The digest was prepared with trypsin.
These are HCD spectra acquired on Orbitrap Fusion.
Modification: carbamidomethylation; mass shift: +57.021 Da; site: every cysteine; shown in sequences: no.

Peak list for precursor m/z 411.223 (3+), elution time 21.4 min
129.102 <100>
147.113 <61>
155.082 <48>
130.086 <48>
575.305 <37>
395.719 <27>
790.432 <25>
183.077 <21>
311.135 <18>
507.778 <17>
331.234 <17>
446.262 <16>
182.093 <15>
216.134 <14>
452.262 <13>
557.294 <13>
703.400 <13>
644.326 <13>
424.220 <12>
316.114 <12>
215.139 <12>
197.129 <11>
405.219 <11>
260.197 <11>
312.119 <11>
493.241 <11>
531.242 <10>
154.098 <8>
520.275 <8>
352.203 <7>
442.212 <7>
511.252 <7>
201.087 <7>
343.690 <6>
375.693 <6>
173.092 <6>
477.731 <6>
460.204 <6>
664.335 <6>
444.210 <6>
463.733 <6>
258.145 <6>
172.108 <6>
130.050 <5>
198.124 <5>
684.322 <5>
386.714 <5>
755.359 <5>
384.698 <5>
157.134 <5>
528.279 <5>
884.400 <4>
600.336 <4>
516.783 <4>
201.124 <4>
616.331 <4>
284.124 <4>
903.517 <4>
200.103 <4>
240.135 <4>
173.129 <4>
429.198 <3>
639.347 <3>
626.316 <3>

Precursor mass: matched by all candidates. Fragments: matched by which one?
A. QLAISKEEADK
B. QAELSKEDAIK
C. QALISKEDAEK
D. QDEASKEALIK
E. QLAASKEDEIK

(B)
Matches (b and y ions) = 1 for A, 13 for B, 3 for C, 2 for D and 2 for E.

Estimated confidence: firm, 99%
Peak annotations:
147.11 → y1
260.20 → y2
331.23 → y3
446.26 → y4
575.31 → y5
703.40 → y6
352.20 → y6++
790.43 → y7
395.72 → y7++
903.52 → y8
452.26 → y8++
516.78 → y9++
200.10 → b2
129.10 → y1-H2O
130.09 → y1-NH3
557.29 → y5-H2O
343.69 → y6-NH3++
386.71 → y7-H2O++
507.78 → y9-H2O++
182.09 → b2-H2O
183.08 → b2-NH3
311.14 → b3-H2O
312.12 → b3-NH3
424.22 → b4-H2O
511.25 → b5-H2O
639.35 → b6-H2O
384.70 → b7-H2O++
884.40 → b8-NH3
442.21 → b8-H2O++
477.73 → b9-H2O++
172.11 → a2
405.22 → prec-H2O+++
616.33 → prec++
173.09 → int(AE-CO)
173.13 → int(LS-CO)
198.12 → int(SK-H2O)
201.09 → int(AE)
201.12 → int(LS)
216.13 → int(SK)
240.14 → int(KE-H2O)
258.15 → int(KE)
316.11 → int(EDA)
429.20 → int(EDAI)
444.21 → int(KEDA)
460.20 → int(SKED)